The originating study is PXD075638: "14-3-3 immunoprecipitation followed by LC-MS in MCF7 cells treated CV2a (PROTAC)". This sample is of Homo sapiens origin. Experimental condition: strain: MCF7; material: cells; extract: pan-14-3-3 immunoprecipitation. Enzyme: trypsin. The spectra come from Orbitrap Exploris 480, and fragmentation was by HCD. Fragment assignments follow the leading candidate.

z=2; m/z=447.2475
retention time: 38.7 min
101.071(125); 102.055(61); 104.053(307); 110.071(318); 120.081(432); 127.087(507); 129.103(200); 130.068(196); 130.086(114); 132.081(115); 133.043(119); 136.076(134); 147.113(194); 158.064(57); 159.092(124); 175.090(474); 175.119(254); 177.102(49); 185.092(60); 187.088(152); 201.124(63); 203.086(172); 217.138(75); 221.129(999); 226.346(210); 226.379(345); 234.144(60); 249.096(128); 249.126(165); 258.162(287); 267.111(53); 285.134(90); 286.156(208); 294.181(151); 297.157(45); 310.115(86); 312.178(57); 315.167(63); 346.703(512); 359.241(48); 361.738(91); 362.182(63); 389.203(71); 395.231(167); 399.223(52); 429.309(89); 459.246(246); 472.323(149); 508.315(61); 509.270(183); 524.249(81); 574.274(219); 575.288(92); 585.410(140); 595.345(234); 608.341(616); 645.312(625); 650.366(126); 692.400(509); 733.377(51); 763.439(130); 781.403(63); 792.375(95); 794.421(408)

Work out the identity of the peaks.
147.113 y1+ +K; 294.181 y2+ +F; 395.231 y3+ +T; 509.270 y4+ +N; 608.341 y5+ +V; 794.421 y6+ +W; 286.156 b2+ +VW; 129.103 y1-H2O+; 130.086 y1-NH3+; 389.203 y6-NH3++; 258.162 a2+; 297.157 internal-VNT-H2O; 315.167 internal-VNT; 120.081 immonium F; 159.092 immonium W

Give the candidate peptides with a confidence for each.
#1 VWVNTFK, probability 99%

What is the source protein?
Unconventional myosin-IXa (MYO9A, B2RTY4), residues 1952 to 1958.

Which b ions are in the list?
b2.

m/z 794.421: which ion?
m/z 794.421: y6+, the last 6 residues (WVNTFK), charge 1+.

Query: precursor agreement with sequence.
Since the calculated m/z is 447.2476, the error works out to -0.3 ppm.